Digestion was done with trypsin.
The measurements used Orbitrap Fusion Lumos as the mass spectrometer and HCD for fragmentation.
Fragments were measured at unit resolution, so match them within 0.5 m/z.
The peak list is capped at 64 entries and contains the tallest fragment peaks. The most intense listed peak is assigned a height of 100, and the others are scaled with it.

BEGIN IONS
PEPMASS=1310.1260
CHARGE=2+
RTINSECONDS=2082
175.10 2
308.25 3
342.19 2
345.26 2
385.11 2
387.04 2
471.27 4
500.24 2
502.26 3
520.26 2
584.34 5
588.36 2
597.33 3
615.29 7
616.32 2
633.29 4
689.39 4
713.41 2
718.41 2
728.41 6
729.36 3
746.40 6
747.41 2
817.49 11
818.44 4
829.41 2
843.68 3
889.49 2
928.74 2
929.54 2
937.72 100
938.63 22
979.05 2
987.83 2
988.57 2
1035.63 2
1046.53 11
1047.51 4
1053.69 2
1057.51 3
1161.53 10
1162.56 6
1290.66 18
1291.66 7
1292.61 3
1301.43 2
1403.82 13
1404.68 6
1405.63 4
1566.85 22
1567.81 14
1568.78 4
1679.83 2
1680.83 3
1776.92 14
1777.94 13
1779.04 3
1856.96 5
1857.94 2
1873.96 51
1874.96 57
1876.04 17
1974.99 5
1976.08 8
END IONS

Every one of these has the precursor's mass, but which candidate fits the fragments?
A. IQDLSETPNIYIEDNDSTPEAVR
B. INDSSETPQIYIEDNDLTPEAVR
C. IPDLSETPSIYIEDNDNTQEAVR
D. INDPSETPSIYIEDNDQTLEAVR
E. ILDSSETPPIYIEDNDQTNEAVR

E.

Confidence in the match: confident
Identified fragments: 175.10 (y1); 342.19 (b3); 345.26 (y3); 588.36 (y5); 689.39 (y6); 718.41 (a7); 728.41 (b7-H2O); 746.40 (b7); 747.41 (b7 13C); 817.49 (y7); 818.44 (y7 13C); 937.72 (y16 2+); 979.05 (y17-H2O 2+); 1035.63 (b10-H2O); 1046.53 (y9); 1047.51 (y9 13C); 1053.69 (b10); 1161.53 (y10); 1162.56 (y10 13C); 1290.66 (y11); 1291.66 (y11 13C); 1403.82 (y12); 1404.68 (y12 13C); 1566.85 (y13); 1567.81 (y13 13C); 1679.83 (y14); 1776.92 (y15); 1777.94 (y15 13C); 1856.96 (y16-NH3); 1857.94 (y16-NH3 13C); 1873.96 (y16); 1874.96 (y16 13C); 1974.99 (y17)